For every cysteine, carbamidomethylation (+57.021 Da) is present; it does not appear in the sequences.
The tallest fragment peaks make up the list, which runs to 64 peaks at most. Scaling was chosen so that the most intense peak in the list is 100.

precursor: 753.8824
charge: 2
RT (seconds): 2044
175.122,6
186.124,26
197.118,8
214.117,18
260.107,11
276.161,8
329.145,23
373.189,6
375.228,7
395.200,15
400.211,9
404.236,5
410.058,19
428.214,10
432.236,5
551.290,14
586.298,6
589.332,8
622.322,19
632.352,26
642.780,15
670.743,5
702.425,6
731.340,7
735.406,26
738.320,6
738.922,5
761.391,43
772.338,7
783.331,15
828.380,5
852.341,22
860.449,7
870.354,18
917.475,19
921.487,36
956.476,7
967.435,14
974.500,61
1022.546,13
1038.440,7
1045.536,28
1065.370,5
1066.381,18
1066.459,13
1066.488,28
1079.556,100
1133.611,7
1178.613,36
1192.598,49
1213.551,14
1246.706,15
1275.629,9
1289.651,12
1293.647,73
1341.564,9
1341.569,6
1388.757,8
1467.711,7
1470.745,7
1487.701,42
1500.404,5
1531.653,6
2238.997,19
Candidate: NVDVGTWIAGVGYR
Conf.: almost certain, 99%
Modified residues: none; Formula: C68H103N19O20; Monoisotopic mass: 1505.7627 Da; Precursor mass error: -8.2 ppm; Intensity explained: 41%; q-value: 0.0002; Neutral mass: 1505.750 Da
Annotation: 175.12 y1; 186.12 a2; 214.12 b2; 329.15 b3; 395.20 y3; 400.21 a4; 428.21 b4; 551.29 y5; 586.30 b6; 622.32 y6; 735.41 y7; 772.34 b7; 921.49 y8; 956.48 b9; 1022.55 y9; 1079.56 y10; 1178.61 y11; 1275.63 y12-H2O; 1293.65 y12

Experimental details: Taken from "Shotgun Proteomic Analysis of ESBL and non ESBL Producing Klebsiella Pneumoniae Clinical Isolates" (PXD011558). The sample was obtained from Klebsiella pneumoniae subsp. pneumoniae KP5-1. Protease: trypsin. The instrument used was TripleTOF 5600.